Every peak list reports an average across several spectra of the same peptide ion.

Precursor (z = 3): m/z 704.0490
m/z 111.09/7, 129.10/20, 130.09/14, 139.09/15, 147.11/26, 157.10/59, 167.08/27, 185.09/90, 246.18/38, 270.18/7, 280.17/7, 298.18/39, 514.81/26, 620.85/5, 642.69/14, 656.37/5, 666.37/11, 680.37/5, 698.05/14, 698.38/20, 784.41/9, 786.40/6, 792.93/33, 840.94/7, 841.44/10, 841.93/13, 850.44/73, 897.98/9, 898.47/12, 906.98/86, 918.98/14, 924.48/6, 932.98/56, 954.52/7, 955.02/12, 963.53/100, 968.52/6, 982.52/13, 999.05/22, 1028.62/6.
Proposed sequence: (ac)-AALIDC(cam)LAPDRRVEIEVK, almost certain, 99%
PTMs: acetylation on the N-terminus and carbamidomethylation on C6 | Molecular formula: C91H156N26O29S | Theoretical neutral mass: 2109.1252 Da | Backbone bonds with an ion: 10 of 17 | Order not shown by the fragments: C6-L7, P9-D10, R11-E16
Peaks accounted for: {"y1": 147.11, "y2": 246.18, "y8": 1028.62, "y8^2": 514.81, "y10^2": 620.85, "y11^2": 656.37, "y13^2": 792.93, "y14^2": 850.44, "y15^2": 906.98, "y16^2": 963.53, "y16^3": 642.69, "y17^2": 999.05, "y17^3": 666.37, "b2": 185.09, "b3": 298.18, "b16^2": 932.98, "b17^2": 982.52, "y1-18": 129.10, "y1-17": 130.09, "y13-17^2": 784.41, "y14-18^2": 841.44, "y14-17^2": 841.93, "y15-18^2": 897.98, "y15-17^2": 898.47, "y16-18^2": 954.52, "y16-17^2": 955.02, "b2-18": 167.08, "b3-18": 280.17, "a2": 157.10, "a3": 270.18, "precursor-18^3": 698.05, "precursor-17^3": 698.38}

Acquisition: Species: Escherichia coli. Peptide fragmentation: HCD.